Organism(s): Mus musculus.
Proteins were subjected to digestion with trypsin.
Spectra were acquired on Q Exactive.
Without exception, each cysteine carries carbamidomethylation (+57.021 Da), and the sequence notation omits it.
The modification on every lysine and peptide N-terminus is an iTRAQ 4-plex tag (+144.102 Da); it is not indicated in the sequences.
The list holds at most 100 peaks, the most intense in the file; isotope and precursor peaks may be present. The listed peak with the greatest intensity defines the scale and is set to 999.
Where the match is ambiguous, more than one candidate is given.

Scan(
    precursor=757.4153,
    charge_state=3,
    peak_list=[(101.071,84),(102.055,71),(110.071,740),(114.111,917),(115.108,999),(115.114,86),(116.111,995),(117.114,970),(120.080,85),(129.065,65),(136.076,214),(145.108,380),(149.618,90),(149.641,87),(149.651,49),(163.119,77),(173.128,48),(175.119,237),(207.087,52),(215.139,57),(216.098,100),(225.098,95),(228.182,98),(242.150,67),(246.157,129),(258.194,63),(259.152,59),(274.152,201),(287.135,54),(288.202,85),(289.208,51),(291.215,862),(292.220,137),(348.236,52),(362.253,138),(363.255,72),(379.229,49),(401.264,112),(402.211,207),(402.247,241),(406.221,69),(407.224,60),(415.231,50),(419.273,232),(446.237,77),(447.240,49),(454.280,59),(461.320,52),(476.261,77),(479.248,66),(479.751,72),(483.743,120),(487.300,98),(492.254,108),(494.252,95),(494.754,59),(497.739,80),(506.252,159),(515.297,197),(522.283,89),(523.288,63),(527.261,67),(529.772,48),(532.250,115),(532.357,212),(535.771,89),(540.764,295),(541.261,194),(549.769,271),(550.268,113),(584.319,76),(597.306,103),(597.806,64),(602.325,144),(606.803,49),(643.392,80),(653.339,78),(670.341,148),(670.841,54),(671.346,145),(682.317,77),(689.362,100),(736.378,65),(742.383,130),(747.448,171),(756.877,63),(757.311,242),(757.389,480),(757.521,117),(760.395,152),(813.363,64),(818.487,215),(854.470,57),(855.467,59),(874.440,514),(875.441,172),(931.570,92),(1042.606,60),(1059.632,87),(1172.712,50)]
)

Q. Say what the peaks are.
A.
| m/z | ion |
|---|---|
| 291.215 | y1 |
| 419.273 | y2 |
| 532.357 | y3 |
| 747.448 | y5 |
| 818.487 | y6 |
| 931.570 | y7 |
| 1059.632 | y8 |
| 1172.712 | y9 |
| 274.152 | b1 |
| 402.211 | b2 |
| 515.297 | b3 |
| 602.325 | b4 |
| 689.362 | b5 |
| 760.395 | b6 |
| 874.440 | b7 |
| 506.252 | b8++ |
| 549.769 | b9++ |
| 670.341 | b11++ |
| 401.264 | y2-H2O |
| 402.247 | y2-NH3 |
| 643.392 | y4-NH3 |
| 1042.606 | y8-NH3 |
| 584.319 | b4-H2O |
| 742.383 | b6-H2O |
| 497.739 | b8-NH3++ |
| 540.764 | b9-H2O++ |
| 597.306 | b10-H2O++ |
| 246.157 | a1 |
| 487.300 | a3 |
| 207.087 | int HS-H2O |
| 216.098 | int SQ |
| 225.098 | int HS |
| 242.150 | int QL |
| 287.135 | int ASQ |
| 101.071 | imm. Q |
| 102.055 | imm. E |
| 110.071 | imm. H |
| 145.108 | cleaved tag |
| 114.111 | tag reporter |
| 115.108 | tag reporter |
| 115.114 | tag reporter |
| 116.111 | tag reporter |
| 117.114 | tag reporter |
| 292.220 | y1 M+1 |
| 541.261 | b9-H2O++ M+1 |
| 550.268 | b9++ M+1 |
| 597.806 | b10-H2O++ M+1 |
| 670.841 | b11++ M+1 |
| 875.441 | b7 M+1 |

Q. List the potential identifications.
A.
1. EQLSSANHSLQLASQIQK (high, 99%)

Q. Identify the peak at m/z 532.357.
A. The ion y3 gives the peak at m/z 532.357; it corresponds to the last 3 residues (IQK), charge 1+.

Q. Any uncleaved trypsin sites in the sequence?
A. Missed sites: 0.